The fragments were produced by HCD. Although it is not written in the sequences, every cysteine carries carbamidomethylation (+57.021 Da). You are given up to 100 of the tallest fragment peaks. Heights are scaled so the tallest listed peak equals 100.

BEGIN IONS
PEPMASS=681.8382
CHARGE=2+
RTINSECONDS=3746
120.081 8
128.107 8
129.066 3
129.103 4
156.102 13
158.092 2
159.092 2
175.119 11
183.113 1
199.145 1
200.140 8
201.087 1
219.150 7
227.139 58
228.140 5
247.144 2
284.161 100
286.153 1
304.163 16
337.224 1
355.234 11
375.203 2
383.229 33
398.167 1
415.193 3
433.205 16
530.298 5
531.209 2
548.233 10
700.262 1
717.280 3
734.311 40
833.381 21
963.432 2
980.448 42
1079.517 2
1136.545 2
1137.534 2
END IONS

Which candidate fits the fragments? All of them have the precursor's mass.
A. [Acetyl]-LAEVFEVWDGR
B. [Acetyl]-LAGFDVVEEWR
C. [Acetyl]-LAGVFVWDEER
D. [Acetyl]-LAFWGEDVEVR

The peptide is [Acetyl]-LAGVFVWDEER (C). Compare the matched b and y ions: 4 for A, 6 for B, 14 for C and 4 for D.

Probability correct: 99%
Peak identities:
175.12 → y(1)
304.16 → y(2)
433.21 → y(3)
548.23 → y(4)
734.31 → y(5)
833.38 → y(6)
980.45 → y(7)
1079.52 → y(8)
1136.55 → y(9)
156.10 → b(1)
227.14 → b(2)
284.16 → b(3)
383.23 → b(4)
530.30 → b(5)
158.09 → y(1)-NH3
286.15 → y(2)-H2O
415.19 → y(3)-H2O
531.21 → y(4)-NH3
717.28 → y(5)-NH3
128.11 → a(1)
199.15 → a(2)
355.23 → a(4)
129.07 → internal AG
219.15 → internal VF-CO
247.14 → internal VF
375.20 → internal AGVF
120.08 → Imm-F
159.09 → Imm-W
228.14 → b(2) 13C